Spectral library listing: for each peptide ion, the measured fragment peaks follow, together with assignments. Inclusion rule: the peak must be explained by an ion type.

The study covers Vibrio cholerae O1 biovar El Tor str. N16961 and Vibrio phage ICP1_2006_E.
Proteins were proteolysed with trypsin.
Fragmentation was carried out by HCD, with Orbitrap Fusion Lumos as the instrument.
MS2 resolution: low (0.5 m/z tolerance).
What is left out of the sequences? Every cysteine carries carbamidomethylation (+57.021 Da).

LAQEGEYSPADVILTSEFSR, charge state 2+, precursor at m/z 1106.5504
175.13	16	y1+
313.05	14	b3+
409.23	14	y3+
442.10	10	b4+
625.33	19	y5+
626.25	10	y5+ isotope
726.22	28	y6+
821.41	10	y7-H2O+
839.29	25	y7+
840.36	17	y7+ isotope
952.44	12	y8+
1051.39	52	y9+
1052.39	14	y9+ isotope
1166.32	15	y10+
1167.38	11	y10+ isotope
1317.59	13	y12-NH3+
1334.51	100	y12+
1335.58	46	y12+ isotope
1421.52	66	y13+
1422.58	42	y13+ isotope
1584.52	45	y14+
1585.54	29	y14+ isotope
1770.64	15	y16+
1771.78	10	y16+ isotope
ID confidence: secure